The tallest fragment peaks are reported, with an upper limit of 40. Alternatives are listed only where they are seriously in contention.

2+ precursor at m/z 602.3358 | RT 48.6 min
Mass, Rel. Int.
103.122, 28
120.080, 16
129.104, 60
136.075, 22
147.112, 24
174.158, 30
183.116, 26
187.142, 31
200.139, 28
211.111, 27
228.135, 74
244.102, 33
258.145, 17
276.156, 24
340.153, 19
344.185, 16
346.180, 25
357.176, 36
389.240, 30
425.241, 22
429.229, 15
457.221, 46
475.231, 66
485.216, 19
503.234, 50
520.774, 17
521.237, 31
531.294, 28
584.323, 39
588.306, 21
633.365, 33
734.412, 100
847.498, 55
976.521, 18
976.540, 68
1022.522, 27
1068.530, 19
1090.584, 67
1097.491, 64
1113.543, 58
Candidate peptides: {"INELTMLIEK": "confident, 99%"}
PTMs: none
Elemental formula: C53H94N12O17S
Error: -0.8 ppm
Intensity explained: 49%
Bond coverage: 8 of 9
Measured neutral mass: 1202.657 Da
Fragment annotation: y1 147.112 | y2 276.156 | y3 389.240 | y5 633.365 | y6 734.412 | y7 847.498 | y8 976.540 | y9 1090.584 | b2 228.135 | b3 357.176 | y1-18 129.104 | y2-18 258.145 | b2-17 211.111 | b3-17 340.153 | a2 200.139 | internal ELT 344.185 | internal LTM 346.180

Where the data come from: The protein sample was treated with trypsin for digestion.